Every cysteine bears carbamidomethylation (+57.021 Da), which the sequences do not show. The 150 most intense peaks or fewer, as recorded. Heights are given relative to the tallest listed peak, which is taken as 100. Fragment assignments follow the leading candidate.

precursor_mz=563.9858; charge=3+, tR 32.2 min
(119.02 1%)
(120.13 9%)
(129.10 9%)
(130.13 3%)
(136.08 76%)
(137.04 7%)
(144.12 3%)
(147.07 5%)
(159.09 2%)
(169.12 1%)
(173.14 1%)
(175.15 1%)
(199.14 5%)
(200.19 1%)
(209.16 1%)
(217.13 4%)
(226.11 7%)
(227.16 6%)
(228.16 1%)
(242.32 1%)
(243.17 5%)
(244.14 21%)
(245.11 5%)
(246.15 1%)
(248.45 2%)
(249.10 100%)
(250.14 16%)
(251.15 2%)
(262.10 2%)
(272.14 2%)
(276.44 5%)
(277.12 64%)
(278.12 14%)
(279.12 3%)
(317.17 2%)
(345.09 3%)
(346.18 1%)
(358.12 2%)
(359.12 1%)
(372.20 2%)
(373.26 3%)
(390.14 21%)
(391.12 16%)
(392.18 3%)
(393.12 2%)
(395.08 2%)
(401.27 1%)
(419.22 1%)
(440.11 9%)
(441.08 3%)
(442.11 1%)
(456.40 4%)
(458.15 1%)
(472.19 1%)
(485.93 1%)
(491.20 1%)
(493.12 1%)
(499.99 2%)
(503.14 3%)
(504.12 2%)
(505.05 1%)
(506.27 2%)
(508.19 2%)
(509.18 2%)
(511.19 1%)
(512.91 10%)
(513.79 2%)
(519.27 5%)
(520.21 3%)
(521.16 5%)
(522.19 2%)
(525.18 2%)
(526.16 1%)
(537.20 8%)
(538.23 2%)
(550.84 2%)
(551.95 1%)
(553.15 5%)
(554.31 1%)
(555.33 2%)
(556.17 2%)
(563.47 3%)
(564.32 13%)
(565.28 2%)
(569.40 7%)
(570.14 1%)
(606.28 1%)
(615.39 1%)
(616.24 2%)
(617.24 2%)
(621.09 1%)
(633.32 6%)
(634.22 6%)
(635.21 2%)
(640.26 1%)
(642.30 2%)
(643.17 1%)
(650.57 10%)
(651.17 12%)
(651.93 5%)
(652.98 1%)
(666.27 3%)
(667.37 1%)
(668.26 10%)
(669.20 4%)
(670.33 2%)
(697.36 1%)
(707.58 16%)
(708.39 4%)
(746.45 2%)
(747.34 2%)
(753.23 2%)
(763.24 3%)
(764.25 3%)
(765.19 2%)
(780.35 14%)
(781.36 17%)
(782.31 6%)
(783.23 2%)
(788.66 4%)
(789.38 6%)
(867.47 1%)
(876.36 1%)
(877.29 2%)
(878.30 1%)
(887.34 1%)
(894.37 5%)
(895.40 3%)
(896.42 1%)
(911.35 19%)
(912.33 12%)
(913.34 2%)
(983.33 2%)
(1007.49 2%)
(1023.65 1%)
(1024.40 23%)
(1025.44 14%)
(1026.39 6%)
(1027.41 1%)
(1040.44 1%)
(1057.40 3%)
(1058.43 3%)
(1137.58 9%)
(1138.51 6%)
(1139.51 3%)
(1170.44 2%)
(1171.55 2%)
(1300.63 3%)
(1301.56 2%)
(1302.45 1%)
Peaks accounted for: 147.07 (y_1 +K), 244.14 (y_2 +P), 519.27 (y_4 +KF), 633.32 (y_5 +N), 780.35 (y_6 +F), 911.35 (y_7 +M), 1024.40 (y_8 +L), 512.91 (y_8(2+)), 1137.58 (y_9 +I), 569.40 (y_9(2+)), 1300.63 (y_10 +Y), 651.17 (y_10(2+)), 707.58 (y_11(2+) +I), 277.12 (b_2 +IY), 390.14 (b_3 +I), 553.15 (b_4 +Y), 666.27 (b_5 +I), 1057.40 (b_8 +LMF), 129.10 (y_1-H2O), 226.11 (y_2-H2O), 894.37 (y_7-NH3), 372.20 (b_3-H2O), 249.10 (a_2), 525.18 (a_4), 120.13 (immonium F), 136.08 (immonium Y), 554.31 (b_4 M+1), 895.40 (y_7-NH3 M+1), 912.33 (y_7 M+1), 1025.44 (y_8 M+1), 1058.43 (b_8 M+1), 1138.51 (y_9 M+1), 1301.56 (y_10 M+1)
Rank 1: IYIYILMFNKFPK
Assignment confidence: 99%
Formula: C86H128N16O17S
Calculated mass: 1688.9364 Da
Precursor error: -0.5 ppm
Intensity explained: 58%
Backbone bonds with an ion: 10 of 12
Source protein: Integrator complex subunit 10 (IntS10, Q9VZM7)
Location: 132-144
Observed mass: 1688.936 Da

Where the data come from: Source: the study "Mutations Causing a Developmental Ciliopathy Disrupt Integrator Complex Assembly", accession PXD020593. Organisms in this study: Drosophila melanogaster and Homo sapiens. Recorded for this sample: strain: S2. Digestion of the proteins employed trypsin. Run on Orbitrap Fusion. MS2 resolution: low (0.5 m/z tolerance).